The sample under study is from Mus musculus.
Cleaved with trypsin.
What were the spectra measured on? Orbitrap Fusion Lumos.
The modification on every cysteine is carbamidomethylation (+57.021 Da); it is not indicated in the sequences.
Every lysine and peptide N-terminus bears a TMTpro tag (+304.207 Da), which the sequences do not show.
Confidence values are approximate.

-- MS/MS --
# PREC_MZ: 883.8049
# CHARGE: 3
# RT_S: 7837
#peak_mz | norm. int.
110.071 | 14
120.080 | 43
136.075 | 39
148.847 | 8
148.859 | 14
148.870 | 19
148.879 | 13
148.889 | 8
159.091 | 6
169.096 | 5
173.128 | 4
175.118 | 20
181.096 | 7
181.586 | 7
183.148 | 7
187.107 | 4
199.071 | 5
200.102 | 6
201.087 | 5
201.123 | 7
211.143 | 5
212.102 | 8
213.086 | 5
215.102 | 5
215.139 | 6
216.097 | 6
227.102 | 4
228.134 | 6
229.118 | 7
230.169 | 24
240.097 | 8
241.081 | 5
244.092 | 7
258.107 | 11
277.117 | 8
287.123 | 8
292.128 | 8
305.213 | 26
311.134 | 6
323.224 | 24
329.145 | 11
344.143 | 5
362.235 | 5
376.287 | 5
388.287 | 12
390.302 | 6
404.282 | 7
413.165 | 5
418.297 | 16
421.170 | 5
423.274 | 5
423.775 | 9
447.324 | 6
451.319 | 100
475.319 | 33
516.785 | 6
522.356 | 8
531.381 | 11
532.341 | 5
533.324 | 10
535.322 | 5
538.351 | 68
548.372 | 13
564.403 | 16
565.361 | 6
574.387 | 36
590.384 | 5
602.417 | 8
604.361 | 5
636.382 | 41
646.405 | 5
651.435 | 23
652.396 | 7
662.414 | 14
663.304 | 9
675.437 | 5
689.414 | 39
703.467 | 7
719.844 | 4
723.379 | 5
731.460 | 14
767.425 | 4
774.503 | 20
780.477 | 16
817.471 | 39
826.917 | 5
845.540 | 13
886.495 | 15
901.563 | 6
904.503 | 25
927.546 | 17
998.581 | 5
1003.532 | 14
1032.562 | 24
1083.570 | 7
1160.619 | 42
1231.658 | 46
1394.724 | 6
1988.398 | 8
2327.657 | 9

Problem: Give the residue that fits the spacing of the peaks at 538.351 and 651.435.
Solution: Gap 113.084: leucine or isoleucine (L/I), residue mass 113.084.

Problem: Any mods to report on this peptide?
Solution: No, nothing to report.

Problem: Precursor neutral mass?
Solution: The calculation (m/z − 1.00728) × 3 returns 2648.393 Da.

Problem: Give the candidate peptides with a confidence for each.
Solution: GIVDQSQQAYQEAFEISK
Assignment confidence: very strong, 99%

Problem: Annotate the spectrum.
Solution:
y1: 451.319
y2: 538.351
y3: 651.435
y4: 780.477
y5: 927.546
y6: 998.581
b1: 362.235
b2: 475.319
b3: 574.387
b4: 689.414
b5: 817.471
b6: 904.503
b7: 1032.562
b8: 1160.619
b9: 1231.658
b10: 1394.724
b6-H2O: 886.495
a2: 447.324
int. IS-CO: 173.128
int. VD-CO: 187.107
int. QA: 200.102
int. EA: 201.087
int. IS: 201.123
int. VD: 215.102
int. QS: 216.097
int. QE-H2O: 240.097
int. DQ: 244.092
int. QE: 258.107
int. FE: 277.117
int. YQ: 292.128
int. QEA-H2O: 311.134
int. QEA: 329.145
int. YQE: 421.170
immonium F: 120.080
immonium Y: 136.075
intact tag: 305.213

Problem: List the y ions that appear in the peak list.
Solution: y1, y2, y3, y4, y5 and y6.

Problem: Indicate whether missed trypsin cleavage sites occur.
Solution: No.

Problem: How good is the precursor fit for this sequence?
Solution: Referenced to the computed m/z of 883.8054, the error is -0.5 ppm.